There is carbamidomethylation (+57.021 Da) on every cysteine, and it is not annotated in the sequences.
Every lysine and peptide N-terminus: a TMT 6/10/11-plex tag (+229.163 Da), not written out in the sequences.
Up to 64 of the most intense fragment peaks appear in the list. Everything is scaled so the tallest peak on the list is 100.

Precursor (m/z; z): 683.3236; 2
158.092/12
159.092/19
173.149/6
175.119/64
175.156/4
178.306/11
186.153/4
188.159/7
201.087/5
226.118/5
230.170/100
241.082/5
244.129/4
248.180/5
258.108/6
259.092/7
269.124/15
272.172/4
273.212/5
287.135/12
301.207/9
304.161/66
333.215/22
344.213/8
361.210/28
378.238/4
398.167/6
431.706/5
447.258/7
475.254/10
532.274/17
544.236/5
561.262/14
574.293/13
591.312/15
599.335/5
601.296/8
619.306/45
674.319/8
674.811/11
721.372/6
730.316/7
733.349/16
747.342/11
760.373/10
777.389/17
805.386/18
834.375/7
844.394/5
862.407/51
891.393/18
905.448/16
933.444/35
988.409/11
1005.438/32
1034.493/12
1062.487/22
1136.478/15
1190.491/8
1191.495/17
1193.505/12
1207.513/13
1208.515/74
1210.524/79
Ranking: {"MNGSWGAEER": "very strong, 99%"}
Modifications: only the fixed ones
Formula: C54[13C]4H89N16[15N]O19S
Calculated mass: 1364.6346 Da
Explained intensity: 67%
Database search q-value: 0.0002
Source protein: Galectin-4 (Lgals4, Q8K419)
Neutral mass: 1364.633 Da
Assigned peaks: 158.092 is y1-NH3+ | 159.092 is W immonium | 175.119 is y1+ | 201.087 is internal AE | 230.170 is whole tag | 241.082 is internal EE-H2O | 258.108 is internal GAE | 259.092 is internal EE | 287.135 is y2-NH3+ | 304.161 is y2+ | 333.215 is a1+ | 361.210 is b1+ | 447.258 is a2+ | 475.254 is b2+ | 532.274 is b3+ | 544.236 is y5-NH3+ | 561.262 is y5+ | 591.312 is a4+ | 601.296 is b4-H2O+ | 619.306 is b4+ | 674.319 is prec-H2O++ | 674.811 is prec-NH3++ | 730.316 is y6-NH3+ | 747.342 is y6+ | 777.389 is a5+ | 805.386 is b5+ | 834.375 is y7+ | 844.394 is b6-H2O+ | 862.407 is b6+ | 891.393 is y8+ | 905.448 is a7+ | 933.444 is b7+ | 988.409 is y9-NH3+ | 1005.438 is y9+ | 1034.493 is a8+ | 1062.487 is b8+

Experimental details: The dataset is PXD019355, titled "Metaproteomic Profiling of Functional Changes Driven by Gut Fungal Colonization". Sample source (organism): Mus musculus. The sample: material: jejunal tissue. Protein cleavage by trypsin. Fragmentation: HCD; instrument: Orbitrap Fusion Lumos.